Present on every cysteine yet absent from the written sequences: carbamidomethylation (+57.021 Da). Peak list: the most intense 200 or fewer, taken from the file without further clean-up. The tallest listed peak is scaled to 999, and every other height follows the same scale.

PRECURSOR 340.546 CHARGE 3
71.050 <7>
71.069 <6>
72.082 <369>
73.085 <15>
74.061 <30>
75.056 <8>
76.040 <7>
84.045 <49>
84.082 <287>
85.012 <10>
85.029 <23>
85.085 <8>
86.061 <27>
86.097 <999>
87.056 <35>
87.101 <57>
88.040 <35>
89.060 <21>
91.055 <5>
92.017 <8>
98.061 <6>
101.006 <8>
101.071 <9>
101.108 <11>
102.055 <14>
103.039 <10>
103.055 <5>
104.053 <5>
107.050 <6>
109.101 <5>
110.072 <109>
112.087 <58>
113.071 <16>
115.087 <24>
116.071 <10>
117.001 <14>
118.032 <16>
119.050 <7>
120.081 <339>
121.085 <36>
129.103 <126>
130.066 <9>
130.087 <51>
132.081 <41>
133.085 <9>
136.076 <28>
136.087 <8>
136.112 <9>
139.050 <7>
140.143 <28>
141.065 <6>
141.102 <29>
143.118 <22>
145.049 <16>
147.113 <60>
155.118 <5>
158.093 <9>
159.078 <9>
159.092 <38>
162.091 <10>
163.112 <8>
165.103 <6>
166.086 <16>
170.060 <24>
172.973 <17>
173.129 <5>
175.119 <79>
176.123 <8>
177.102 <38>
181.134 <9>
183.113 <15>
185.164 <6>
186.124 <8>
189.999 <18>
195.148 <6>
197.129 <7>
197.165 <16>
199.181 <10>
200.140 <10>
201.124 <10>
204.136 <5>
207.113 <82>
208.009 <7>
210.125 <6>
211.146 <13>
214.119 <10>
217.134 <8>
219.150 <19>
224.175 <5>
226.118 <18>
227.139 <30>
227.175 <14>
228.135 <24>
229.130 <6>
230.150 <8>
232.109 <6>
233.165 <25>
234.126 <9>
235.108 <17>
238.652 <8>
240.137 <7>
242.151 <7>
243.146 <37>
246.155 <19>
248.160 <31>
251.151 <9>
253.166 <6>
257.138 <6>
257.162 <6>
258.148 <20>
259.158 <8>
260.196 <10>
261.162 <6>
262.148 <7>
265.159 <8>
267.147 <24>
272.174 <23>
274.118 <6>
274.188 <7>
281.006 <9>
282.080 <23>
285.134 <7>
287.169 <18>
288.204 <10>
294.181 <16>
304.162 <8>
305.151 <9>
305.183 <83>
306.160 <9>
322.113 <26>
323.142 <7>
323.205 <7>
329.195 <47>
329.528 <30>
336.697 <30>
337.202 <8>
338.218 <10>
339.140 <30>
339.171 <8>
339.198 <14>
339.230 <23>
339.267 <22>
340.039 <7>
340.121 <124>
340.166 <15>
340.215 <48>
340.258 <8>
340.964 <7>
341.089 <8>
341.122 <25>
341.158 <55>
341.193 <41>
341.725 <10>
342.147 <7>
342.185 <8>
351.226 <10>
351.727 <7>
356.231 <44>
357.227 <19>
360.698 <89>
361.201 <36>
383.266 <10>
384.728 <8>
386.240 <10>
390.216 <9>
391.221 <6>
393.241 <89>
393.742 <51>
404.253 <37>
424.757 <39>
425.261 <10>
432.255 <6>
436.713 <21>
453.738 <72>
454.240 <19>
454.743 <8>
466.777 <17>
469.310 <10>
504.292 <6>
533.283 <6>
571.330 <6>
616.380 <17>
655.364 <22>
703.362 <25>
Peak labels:
m/z 147.11: y(1) +K
m/z 74.06: y(1)++
m/z 248.16: y(2) +T
m/z 305.18: y(3) +G
m/z 404.25: y(4) +V
m/z 243.15: b(2) +NK
m/z 356.23: b(3) +I
m/z 469.31: b(4) +L
m/z 616.38: b(5) +F
m/z 129.10: y(1)-H2O
m/z 130.09: y(1)-NH3
m/z 230.15: y(2)-H2O
m/z 116.07: y(2)-NH3++
m/z 287.17: y(3)-H2O
m/z 386.24: y(4)-H2O
m/z 226.12: b(2)-NH3
m/z 113.07: b(2)-H2O++
m/z 338.22: b(3)-H2O
m/z 87.06: a(1)
m/z 141.07: internal GT-H2O
m/z 159.08: internal GT
m/z 199.18: internal IL-CO
m/z 227.18: internal IL
m/z 233.17: internal LF-CO
m/z 240.14: internal VGT-H2O
m/z 258.15: internal VGT
m/z 261.16: internal LF
m/z 72.08: V immonium
m/z 84.08: K-NH3 immonium
m/z 86.10: L/I immonium
m/z 101.11: K immonium
m/z 120.08: F immonium
m/z 73.09: V immonium isotope
m/z 85.09: K-NH3 immonium isotope
m/z 87.10: L/I immonium isotope
m/z 121.09: F immonium isotope
Match: NKILFVGTK (prob. 0.98)
Calculated monoisotopic mass: 1018.6175 Da; Share of listed intensity explained: 51%; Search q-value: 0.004; Measured neutral mass: 1018.616 Da; Residues whose order the peaks leave open: N1-K2

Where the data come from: Digest: trypsin. Instrument: Q Exactive HF; fragmentation: HCD.